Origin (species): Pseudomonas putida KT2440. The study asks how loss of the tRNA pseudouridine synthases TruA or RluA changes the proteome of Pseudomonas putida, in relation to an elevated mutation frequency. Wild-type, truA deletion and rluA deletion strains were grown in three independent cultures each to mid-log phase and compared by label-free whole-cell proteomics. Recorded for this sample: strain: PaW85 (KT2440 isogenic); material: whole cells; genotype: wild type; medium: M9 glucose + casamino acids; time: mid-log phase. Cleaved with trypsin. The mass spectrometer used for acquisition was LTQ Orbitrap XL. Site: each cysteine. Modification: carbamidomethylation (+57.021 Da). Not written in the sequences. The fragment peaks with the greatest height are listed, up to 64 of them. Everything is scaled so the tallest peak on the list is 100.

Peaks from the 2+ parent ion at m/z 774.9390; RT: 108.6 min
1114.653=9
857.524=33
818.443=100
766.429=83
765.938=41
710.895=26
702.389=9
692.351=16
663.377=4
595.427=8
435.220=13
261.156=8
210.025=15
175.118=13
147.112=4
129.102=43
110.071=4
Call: VRLIIFDKESSNK - 90%
Molecular formula: C69H117N19O21; Theoretical neutral mass: 1547.8671 Da; Intensity explained: 60%; Cleavages seen: 5 of 12; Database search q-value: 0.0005; From protein: DNA-directed RNA polymerase subunit beta (rpoB, Q88QP2); Location: 104-116; Organism: Pseudomonas putida; Residues whose order the peaks leave open: V1-I5, F6-D7, K8-E9
What each peak is: y1 (147.112); y2 (261.156); y4 (435.220); y6 (692.351); b5 (595.427); b7 (857.524); b9 (1114.653); y1-H2O (129.102); precursor-H2O++ (765.938); precursor-NH3++ (766.429)